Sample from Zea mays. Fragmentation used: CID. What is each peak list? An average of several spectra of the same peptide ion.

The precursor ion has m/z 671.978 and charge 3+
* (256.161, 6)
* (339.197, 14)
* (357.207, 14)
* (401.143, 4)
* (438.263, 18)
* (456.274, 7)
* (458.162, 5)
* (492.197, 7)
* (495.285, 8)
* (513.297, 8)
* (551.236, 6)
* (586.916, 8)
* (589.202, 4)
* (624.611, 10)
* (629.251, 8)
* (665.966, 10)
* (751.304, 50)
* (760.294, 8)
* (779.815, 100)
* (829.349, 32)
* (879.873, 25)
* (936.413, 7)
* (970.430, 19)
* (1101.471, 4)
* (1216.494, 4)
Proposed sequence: AALTVGPGMDMPIMHDSDR, secure, 99%
PTMs: none; Elemental formula: C83H136N24O28S3; Theoretical neutral mass: 2012.9118 Da; Explained intensity: 98%; Residues whose order the peaks leave open: P7-M9, P12-I13, D16-R19
Peak assignments:
* (256.161, 6) b3+
* (339.197, 14) b4-H2O+
* (357.207, 14) b4+
* (401.143, 4) internal PGMD
* (438.263, 18) b5-H2O+
* (456.274, 7) b5+
* (458.162, 5) unassigned
* (492.197, 7) y4+
* (495.285, 8) b6-H2O+
* (513.297, 8) b6+
* (551.236, 6) y9++
* (586.916, 8) y16+++
* (589.202, 4) unassigned
* (624.611, 10) y17+++
* (629.251, 8) y5+
* (665.966, 10) precursor-H2O+++
* (751.304, 50) y13++
* (760.294, 8) y6+
* (779.815, 100) y14++
* (829.349, 32) y15++
* (879.873, 25) y16++
* (936.413, 7) y17++
* (970.430, 19) y8+
* (1101.471, 4) y9+
* (1216.494, 4) y10+